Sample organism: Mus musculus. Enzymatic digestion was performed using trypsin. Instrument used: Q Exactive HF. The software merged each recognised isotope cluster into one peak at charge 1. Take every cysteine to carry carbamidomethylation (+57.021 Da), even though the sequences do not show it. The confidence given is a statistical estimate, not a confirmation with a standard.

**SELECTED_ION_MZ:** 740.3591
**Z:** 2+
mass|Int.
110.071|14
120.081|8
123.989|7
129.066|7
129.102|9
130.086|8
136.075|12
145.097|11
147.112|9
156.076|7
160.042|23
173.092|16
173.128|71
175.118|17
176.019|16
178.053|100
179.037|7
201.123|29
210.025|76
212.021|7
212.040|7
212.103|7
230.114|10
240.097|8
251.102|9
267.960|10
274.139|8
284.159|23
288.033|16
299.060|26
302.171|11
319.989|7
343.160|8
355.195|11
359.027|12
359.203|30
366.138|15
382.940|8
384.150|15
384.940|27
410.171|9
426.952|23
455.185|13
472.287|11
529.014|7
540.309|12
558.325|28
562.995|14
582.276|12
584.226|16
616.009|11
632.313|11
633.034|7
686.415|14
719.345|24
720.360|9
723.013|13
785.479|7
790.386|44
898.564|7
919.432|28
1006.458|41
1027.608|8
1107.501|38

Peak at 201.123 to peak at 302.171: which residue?
They sit 101.048 apart, and that matches threonine (T) (residue mass 101.048).

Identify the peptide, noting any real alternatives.
1. SITATSEASCLPSR (confidence 99%)

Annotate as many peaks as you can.
  173.128 a(2)
  175.118 y(1)
  201.123 b(2)
  274.139 internal-TAT
  284.159 b(3)-H2O
  302.171 b(3)
  355.195 b(4)-H2O
  359.203 y(3)
  472.287 y(4)
  632.313 y(5)
  719.345 y(6)
  790.386 y(7)
  919.432 y(8)
  1006.458 y(9)
  1107.501 y(10)

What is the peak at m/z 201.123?
m/z 201.123 is identified as b(2), representing the first 2 residues (SI), charge 1+.

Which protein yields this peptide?
Centriolar satellite-associated tubulin polyglutamylase complex regulator 1 (Cstpp1, Q8BHR8), residues 284 to 297.